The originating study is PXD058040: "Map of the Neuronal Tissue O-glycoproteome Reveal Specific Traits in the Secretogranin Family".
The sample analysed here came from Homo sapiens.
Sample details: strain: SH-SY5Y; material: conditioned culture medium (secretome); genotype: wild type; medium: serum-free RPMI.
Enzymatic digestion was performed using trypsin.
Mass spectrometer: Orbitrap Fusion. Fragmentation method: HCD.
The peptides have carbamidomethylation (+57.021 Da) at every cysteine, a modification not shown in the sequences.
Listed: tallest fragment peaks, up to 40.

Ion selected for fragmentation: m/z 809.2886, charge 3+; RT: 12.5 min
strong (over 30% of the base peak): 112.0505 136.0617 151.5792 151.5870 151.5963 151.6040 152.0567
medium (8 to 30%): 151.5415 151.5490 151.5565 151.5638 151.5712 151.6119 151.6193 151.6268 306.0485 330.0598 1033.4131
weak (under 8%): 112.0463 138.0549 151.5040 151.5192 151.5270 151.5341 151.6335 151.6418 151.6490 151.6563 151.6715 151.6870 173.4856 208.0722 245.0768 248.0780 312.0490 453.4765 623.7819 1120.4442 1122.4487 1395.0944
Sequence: EDDEEEEDEDASGGDQDQEER (0.60)
Neutral mass: 2424.844 Da
What each peak is: {"245.0768": "b2", "1033.4131": "y9", "1120.4442": "y10"}